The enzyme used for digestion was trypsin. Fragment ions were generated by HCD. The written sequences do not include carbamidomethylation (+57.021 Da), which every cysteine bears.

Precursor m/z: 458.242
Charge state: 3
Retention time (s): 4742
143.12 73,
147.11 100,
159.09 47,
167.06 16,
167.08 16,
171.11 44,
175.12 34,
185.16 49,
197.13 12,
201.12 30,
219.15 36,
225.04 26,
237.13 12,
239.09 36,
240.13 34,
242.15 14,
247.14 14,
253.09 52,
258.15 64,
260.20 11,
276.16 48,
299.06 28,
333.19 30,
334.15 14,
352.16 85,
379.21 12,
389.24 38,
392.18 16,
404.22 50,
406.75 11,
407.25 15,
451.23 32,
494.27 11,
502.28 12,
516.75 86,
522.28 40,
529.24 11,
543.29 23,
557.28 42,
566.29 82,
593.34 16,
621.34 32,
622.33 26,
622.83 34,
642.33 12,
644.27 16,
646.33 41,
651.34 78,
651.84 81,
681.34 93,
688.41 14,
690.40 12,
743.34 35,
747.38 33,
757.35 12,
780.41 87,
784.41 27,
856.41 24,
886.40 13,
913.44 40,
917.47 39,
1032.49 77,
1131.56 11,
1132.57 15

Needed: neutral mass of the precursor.
M = (m/z − 1.00728) × 3 = 1371.704 Da.

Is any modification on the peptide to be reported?
No reportable modification.

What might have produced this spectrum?
AGIVDHVYEIEK, probability 99%

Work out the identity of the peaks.
147.11 y1, 242.15 b3, 258.15 y2-18, 276.16 y2, 352.16 internal VDH, 389.24 y3, 392.18 internal VYE, 451.23 internal VDHV, 516.75 y8(2+), 529.24 internal HVYE, 557.28 y9-18(2+), 566.29 y9(2+), 622.83 y10(2+), 642.33 y11-18(2+), 651.34 y11(2+), 651.84 y11(2+) iso1, 681.34 y5, 780.41 y6, 917.47 y7, 1032.49 y8, 1131.56 y9, 1132.57 y9 iso1

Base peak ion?
m/z 147.11 is due to y1, that is, the last residue (K), charge 1+.

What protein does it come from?
ADP-heptose--LPS heptosyltransferase II (B9G79_11320, A0A1Z3N9H3, Bdellovibrio bacteriovorus), residues 49 to 60.

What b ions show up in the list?
b3.